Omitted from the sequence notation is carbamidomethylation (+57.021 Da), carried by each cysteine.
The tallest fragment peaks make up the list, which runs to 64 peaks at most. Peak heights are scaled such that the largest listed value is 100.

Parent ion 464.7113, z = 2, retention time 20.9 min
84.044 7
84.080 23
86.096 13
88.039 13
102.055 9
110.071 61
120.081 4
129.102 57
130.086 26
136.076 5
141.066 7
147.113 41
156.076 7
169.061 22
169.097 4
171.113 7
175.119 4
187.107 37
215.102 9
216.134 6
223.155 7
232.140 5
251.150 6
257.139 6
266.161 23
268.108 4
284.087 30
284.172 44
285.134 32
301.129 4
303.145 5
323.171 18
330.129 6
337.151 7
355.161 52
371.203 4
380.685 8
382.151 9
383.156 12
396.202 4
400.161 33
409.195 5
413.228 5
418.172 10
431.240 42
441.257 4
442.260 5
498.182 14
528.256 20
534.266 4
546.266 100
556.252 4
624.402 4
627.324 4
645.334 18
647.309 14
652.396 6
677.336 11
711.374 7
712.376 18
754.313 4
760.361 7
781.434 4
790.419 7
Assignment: [-18.0106]-EGDVDFHK
Confidence: fairly high
Modifications: cyclisation to pyroglutamate on the N-terminus
Calculated mass: 927.4086 Da
Precursor error: -0.6 ppm
Share of listed intensity explained: 80%
Cleavages seen: 7 of 7
Residues the ladder does not order: none
Explained peaks: 147.113 y(1) +K; 284.172 y(2) +H; 431.240 y(3) +F; 546.266 y(4) +D; 645.334 y(5) +V; 323.171 y(5)(2+); 760.361 y(6) +D; 380.685 y(6)(2+); 409.195 y(7)(2+) +G; 169.061 b(2) +[-18.0106]-EG; 284.087 b(3) +D; 383.156 b(4) +V; 498.182 b(5) +D; 129.102 y(1)-H2O; 130.086 y(1)-NH3; 266.161 y(2)-H2O; 413.228 y(3)-H2O; 528.256 y(4)-H2O; 627.324 y(5)-H2O; 84.044 a(1); 141.066 a(2); 355.161 a(4); 187.107 internal-DV-CO; 215.102 internal-DV; 257.139 internal-FH-CO; 285.134 internal-FH; 330.129 internal-DVD; 400.161 internal-DFH; 84.080 imm K-NH3; 88.039 imm D; 102.055 imm E; 110.071 imm H; 120.081 imm F

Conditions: This sample is of Prevotella intermedia ATCC 25611 = DSM 20706 origin. The digest was prepared with trypsin. The instrument used was Orbitrap Fusion Lumos.